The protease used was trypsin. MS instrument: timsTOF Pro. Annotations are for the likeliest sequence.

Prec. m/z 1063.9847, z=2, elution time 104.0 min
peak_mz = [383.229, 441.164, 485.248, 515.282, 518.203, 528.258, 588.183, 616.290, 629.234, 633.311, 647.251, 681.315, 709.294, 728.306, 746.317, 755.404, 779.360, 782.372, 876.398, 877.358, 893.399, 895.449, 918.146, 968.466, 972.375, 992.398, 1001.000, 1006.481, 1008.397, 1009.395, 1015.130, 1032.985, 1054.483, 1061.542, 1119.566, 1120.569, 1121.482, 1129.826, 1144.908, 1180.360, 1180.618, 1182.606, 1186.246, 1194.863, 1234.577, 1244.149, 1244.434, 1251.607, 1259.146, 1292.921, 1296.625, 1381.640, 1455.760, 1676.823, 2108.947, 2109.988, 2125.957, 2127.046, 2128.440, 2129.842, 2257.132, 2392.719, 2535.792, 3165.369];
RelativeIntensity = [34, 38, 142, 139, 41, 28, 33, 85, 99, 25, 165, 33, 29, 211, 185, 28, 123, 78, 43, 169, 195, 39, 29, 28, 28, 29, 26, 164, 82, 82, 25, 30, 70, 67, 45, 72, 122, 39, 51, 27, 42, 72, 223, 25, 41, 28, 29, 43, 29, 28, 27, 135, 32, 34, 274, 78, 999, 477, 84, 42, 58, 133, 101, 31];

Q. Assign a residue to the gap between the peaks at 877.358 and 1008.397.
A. The match is methionine (M): gap 131.039, residue mass 131.040.

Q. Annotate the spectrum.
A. 485.248: y3, 616.290: y4, 629.234: b6-H2O, 647.251: b6, 728.306: b7-H2O, 746.317: b7, 779.360: y5, 782.372: y12-H2O(2+), 877.358: b8, 893.399: y6, 1006.481: y7, 1008.397: b9, 1009.395: b9 isotope, 1119.566: y8, 1121.482: b10, 1234.577: b11, 1381.640: y10

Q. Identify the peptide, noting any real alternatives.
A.
1. DLDSDTVMMLINYMYFR: 0.99

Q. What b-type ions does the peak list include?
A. b6, b7, b8, b9, b10 and b11.